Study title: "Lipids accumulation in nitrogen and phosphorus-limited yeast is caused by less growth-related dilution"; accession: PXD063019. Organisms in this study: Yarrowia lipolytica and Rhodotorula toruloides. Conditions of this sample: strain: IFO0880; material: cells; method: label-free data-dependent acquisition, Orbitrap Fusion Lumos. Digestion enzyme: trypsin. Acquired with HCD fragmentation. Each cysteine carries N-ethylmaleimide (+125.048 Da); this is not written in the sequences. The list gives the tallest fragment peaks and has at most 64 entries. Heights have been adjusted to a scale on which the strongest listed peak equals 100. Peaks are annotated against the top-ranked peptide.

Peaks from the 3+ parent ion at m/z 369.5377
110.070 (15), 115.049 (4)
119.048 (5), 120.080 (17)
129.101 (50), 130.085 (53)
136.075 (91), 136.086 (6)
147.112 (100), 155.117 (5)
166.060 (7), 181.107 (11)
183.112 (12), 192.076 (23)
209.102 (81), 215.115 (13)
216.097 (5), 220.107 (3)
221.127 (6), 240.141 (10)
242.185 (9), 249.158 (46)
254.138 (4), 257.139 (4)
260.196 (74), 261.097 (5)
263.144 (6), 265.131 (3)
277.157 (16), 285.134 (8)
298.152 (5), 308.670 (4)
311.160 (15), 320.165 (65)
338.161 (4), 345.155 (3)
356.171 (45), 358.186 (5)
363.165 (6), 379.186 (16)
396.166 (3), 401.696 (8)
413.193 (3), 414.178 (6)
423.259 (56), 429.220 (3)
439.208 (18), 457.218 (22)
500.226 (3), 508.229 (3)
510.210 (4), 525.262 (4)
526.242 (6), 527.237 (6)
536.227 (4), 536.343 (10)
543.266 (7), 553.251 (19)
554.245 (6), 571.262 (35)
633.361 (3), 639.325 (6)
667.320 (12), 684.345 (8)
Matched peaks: 147.112 y1, 136.075 immonium Y, 209.102 b2, 260.196 y2, 423.259 y3, 130.085 y1-NH3, 129.101 y1-H2O, 356.171 b3, 571.262 b5, 457.218 b4, 553.251 b5-H2O, 439.208 b4-H2O, 120.080 immonium F, 110.070 immonium H, 667.320 b6-NH3, 181.107 a2, 536.343 y4, 242.185 y2-H2O, 285.134 int(HF), 684.345 b6, 543.266 a5, 363.165 int(FTN), 216.097 int(TN), 338.161 b3-H2O, 257.139 int(HF-CO), 500.226 int(HFTN), 220.107 b4-H2O 2+, 345.155 int(FTN-H2O), 633.361 y5-NH3, 429.220 a4
Top candidate: AHFTNLYIK 99%
Chemical formula: C53H79N13O13
Calculated monoisotopic mass: 1105.5920 Da
Error: -0.7 ppm
Share of listed intensity explained: 70%
Backbone bonds with an ion: 7 of 8
Residues the ladder does not order: A1-H2